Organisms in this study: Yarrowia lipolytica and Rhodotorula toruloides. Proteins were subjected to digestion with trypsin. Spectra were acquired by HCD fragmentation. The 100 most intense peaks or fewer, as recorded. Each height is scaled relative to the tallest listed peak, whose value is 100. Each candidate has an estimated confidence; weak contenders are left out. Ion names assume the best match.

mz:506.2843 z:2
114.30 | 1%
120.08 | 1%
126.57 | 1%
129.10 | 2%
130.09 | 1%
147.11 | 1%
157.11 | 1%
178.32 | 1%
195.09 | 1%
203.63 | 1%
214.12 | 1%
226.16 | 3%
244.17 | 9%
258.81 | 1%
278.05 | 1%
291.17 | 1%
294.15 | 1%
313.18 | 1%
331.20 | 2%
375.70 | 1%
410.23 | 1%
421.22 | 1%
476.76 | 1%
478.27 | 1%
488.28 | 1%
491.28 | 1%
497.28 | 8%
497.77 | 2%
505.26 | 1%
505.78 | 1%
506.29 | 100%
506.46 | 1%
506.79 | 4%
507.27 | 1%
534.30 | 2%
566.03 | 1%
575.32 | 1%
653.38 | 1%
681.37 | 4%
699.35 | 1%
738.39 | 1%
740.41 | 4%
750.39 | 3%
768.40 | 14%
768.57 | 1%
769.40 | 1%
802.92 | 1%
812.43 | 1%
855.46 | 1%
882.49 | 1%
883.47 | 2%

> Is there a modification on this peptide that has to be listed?
No modifications to list.

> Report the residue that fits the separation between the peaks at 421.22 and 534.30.
They sit 113.08 apart, and that matches leucine or isoleucine (L/I) (residue mass 113.08).

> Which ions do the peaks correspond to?
120.08 → immonium F
129.10 → y1-H2O
130.09 → y1-NH3
147.11 → y1
226.16 → y2-H2O
244.17 → y2
313.18 → y3-H2O
331.20 → y3
375.70 → b6-H2O²⁺
421.22 → b3
478.27 → y4
497.28 → parent-H2O²⁺
497.77 → parent-NH3²⁺
506.29 → parent²⁺
506.79 → parent²⁺ M+1
534.30 → b4
653.38 → a5
681.37 → b5
740.41 → a6
750.39 → b6-H2O
768.40 → b6
769.40 → b6 M+1
855.46 → y7

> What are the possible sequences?
RYTIFSPK - 99%

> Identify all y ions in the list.
y1, y2, y3, y4 and y7.

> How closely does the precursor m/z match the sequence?
Error -0.9 ppm vs. calculated m/z 506.2847.